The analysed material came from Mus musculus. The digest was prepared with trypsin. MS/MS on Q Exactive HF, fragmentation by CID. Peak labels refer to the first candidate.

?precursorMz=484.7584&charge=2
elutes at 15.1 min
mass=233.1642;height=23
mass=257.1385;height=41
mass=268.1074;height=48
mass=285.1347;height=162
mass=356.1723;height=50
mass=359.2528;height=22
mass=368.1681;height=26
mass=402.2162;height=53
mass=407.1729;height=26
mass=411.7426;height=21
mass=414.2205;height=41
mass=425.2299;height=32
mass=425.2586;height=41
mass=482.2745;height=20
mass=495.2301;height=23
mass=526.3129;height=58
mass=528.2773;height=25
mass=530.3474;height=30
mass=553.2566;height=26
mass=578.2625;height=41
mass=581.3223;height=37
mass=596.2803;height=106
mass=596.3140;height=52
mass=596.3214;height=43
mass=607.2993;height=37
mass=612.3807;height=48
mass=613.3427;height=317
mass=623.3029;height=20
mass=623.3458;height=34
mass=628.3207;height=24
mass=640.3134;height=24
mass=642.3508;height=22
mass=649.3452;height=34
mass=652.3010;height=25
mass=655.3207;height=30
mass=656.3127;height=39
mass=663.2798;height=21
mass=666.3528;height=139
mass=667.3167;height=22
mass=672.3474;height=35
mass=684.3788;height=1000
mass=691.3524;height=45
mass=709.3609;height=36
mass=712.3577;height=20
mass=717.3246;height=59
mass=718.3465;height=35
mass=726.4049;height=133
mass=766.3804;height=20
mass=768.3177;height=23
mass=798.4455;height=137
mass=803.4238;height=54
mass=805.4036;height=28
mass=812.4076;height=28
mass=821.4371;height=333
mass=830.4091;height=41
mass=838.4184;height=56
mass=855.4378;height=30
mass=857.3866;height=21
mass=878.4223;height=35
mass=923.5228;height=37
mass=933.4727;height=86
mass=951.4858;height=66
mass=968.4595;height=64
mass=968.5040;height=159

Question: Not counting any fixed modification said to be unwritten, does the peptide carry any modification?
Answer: Modifications to report: none.

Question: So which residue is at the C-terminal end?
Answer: Residue: arginine (R).

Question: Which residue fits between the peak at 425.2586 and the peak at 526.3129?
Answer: That is a gap of 101.0543, so it matches threonine (T) (residue mass 101.0477).

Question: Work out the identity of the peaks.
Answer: {"a_2": 257.1385, "b_2": 285.1347, "b_3": 356.1723, "y_7-H2O 2+": 402.2162, "y_3": 425.2586, "y_4": 526.3129, "y_5-NH3": 596.3140, "y_5": 613.3427, "y_6": 684.3788, "y_7-H2O": 803.4238, "y_7": 821.4371, "parent": 968.5040}

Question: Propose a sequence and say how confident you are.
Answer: FHASTLHR 99%

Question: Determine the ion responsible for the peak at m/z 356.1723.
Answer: m/z 356.1723 is identified as b_3, representing the first 3 residues (FHA), charge 1+.

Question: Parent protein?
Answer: Eukaryotic translation initiation factor 3 subunit A (Eif3a, P23116), residues 291 to 298.